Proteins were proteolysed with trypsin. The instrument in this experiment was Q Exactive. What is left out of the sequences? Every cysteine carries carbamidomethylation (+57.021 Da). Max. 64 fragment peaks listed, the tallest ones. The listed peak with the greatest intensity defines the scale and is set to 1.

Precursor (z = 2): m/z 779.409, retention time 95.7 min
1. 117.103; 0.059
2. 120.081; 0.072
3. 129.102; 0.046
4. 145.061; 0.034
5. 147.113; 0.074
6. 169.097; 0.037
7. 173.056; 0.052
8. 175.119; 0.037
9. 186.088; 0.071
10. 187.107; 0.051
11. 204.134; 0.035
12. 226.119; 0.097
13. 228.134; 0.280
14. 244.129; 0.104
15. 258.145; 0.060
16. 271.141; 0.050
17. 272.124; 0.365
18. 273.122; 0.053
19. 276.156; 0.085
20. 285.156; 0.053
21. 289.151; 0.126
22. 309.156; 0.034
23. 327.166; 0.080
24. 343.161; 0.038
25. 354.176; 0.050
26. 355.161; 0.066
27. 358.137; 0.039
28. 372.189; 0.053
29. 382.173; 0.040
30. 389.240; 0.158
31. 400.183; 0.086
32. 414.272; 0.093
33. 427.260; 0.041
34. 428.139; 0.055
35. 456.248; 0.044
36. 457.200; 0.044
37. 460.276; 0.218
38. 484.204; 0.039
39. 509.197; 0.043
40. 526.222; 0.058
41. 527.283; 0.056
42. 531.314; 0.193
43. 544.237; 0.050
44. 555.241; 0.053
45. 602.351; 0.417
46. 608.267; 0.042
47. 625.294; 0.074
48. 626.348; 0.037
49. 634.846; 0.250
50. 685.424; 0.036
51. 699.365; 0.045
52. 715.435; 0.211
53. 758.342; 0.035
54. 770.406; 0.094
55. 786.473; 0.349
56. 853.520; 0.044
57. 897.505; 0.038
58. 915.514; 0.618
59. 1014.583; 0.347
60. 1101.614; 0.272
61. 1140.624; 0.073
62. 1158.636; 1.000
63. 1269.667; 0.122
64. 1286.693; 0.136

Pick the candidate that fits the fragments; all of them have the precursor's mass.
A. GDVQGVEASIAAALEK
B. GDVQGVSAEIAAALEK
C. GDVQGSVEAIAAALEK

Answer: C

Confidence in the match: firm, 99%
Annotation: y1 at 147.113; y2 at 276.156; y3 at 389.240; y4 at 460.276; y5 at 531.314; y6 at 602.351; y7 at 715.435; y8 at 786.473; y9 at 915.514; y10 at 1014.583; y11 at 1101.614; y12 at 1158.636; y13 at 1286.693; b2 at 173.056; b3 at 272.124; b4 at 400.183; b5 at 457.200; b6 at 544.237; y1-18 at 129.102; y2-18 at 258.145; y9-18 at 897.505; y12-18 at 1140.624; y13-17 at 1269.667; y13-18^2 at 634.846; b4-18 at 382.173; b6-18 at 526.222; b7-18 at 625.294; a2 at 145.061; a3 at 244.129; a4 at 372.189; parent-18^2 at 770.406; internal SV-18 at 169.097; internal QG at 186.088; internal SV at 187.107; internal VQ at 228.134; internal QGS at 273.122; internal VQG at 285.156; internal DVQ at 343.161